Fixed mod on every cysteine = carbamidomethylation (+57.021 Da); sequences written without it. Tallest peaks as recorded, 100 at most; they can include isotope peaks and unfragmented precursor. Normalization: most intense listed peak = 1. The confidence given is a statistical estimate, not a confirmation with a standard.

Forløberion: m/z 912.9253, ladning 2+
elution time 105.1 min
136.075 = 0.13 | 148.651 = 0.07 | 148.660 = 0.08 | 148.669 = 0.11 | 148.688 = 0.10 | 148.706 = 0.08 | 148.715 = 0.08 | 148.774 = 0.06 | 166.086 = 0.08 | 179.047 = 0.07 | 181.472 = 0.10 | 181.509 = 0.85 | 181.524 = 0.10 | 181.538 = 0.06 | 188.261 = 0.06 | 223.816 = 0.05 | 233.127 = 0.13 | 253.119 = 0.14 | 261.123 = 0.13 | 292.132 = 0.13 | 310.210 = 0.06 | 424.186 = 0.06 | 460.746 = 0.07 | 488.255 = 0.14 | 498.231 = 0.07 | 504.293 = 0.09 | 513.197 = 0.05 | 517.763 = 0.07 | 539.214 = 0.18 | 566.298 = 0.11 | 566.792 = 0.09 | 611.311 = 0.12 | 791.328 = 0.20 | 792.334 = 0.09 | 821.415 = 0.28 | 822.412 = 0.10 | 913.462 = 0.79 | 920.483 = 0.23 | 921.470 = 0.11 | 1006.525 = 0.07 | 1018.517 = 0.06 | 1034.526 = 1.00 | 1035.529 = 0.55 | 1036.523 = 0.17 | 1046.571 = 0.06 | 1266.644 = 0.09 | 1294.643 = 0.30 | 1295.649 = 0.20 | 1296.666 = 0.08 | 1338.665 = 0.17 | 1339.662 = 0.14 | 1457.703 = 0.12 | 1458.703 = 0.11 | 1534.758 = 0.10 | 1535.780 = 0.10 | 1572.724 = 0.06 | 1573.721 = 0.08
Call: RSFITTDVNPYYDSF - near certain, 99%
Explained intensity: 54%
From protein: Leucine--tRNA ligase, cytoplasmic (LARS1, Q9P2J5)
Protein positions: 203-217
Order not shown by the fragments: R1-I4, T5-D7
Fragment assignments: {"166.09": "y1+ +F", "253.12": "y2+ +S", "791.33": "y6+", "504.29": "b4+", "821.42": "b7+ +TTD", "920.48": "b8+ +V", "460.75": "b8++", "1034.53": "b9+ +N", "517.76": "b9++", "566.30": "b10++ +P", "1294.64": "b11+ +Y", "1457.70": "b12+ +Y", "1572.72": "b13+ +D", "513.20": "y4-H2O+", "1006.53": "a9+", "1266.64": "a11+", "233.13": "int PY-CO", "261.12": "int PY", "424.19": "int PYY", "539.21": "int PYYD", "136.08": "Y immonium", "792.33": "y6+ isotope", "822.41": "b7+ isotope", "1035.53": "b9+ isotope", "1036.52": "b9+ 2nd isotope", "1295.65": "b11+ isotope", "1458.70": "b12+ isotope", "1573.72": "b13+ isotope"}

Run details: Sample from Homo sapiens. The sample: strain: HEK293T; material: cells; genotype: overexpression of FLAG-tagged LARS; extract: anti-FLAG affinity purification, in-gel digest of LARS band. Proteins were subjected to digestion with trypsin. Which instrument? Orbitrap Eclipse.